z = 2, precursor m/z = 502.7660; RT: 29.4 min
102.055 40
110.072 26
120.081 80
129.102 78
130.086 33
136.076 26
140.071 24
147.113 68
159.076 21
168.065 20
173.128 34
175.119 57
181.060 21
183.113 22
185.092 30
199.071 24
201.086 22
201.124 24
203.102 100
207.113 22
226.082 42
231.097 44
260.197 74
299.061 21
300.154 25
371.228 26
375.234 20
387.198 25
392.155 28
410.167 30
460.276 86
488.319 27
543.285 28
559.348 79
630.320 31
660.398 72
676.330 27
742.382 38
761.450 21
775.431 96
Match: ENTTVAELK (very strong, 99%)
Intensity explained: 40%; Bond coverage: 6 of 8; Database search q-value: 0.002; Organism: Drosophila melanogaster; Observed mass: 1003.517 Da; Order not fixed by the main ion series: E1-N2, A6-E7
Peak labels:
102.055 a1
129.102 y1-18
130.086 y1-17
147.113 y1
226.082 b2-18
260.197 y2
300.154 int(VAE)
371.228 y3-18
460.276 y4
559.348 y5
660.398 y6
761.450 y7

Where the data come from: Sample species: Drosophila melanogaster. The digestion used trypsin. Setup: Q Exactive, HCD.